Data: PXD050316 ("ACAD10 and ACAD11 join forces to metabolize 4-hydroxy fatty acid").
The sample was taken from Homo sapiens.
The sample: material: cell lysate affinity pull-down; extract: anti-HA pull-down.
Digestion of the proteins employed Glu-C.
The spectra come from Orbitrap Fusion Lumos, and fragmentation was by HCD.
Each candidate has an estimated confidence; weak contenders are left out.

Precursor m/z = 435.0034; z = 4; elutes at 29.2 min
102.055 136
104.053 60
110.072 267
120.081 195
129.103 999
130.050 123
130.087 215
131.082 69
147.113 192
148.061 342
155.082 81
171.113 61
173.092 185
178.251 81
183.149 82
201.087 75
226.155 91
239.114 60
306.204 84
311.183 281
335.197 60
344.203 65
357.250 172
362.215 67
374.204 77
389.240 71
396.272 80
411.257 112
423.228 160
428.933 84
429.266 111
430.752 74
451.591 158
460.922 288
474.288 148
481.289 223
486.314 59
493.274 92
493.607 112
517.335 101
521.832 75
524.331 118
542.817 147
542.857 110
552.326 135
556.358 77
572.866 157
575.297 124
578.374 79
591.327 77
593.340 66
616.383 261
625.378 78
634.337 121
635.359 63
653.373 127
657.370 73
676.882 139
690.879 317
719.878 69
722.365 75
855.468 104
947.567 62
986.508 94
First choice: RPGIGATHSSRFIPLK
Confidence: secure, 99%
Other possibilities: none found
Mods: none
Precursor mass error: -0.0 ppm
Intensity explained: 60%
Backbone bonds with an ion: 11 of 15
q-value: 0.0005
Species: Homo sapiens
Measured neutral mass: 1735.984 Da
Cleavage: one end was not made by the enzyme
Peak identities: y1 (147.11), y3 (357.25), y8 (947.57), y8(2+) (474.29), y9(2+) (542.82), y9(3+) (362.22), y10(2+) (593.34), y12(2+) (657.37), b3 (311.18), b5 (481.29), b6 (552.33), b7 (653.37), b11(3+) (374.20), b12(2+) (634.34), b12(3+) (423.23), b13(2+) (690.88), b13(3+) (460.92), b14(3+) (493.27), y1-H2O (129.10), y1-NH3 (130.09), b7-H2O (635.36), a6 (524.33), a7 (625.38), prec-NH3(4+) (430.75), internal PG (155.08), internal GI (171.11), internal AT (173.09), internal TH (239.11), imm(H) (110.07), imm(F) (120.08), b14(3+) 13C (493.61)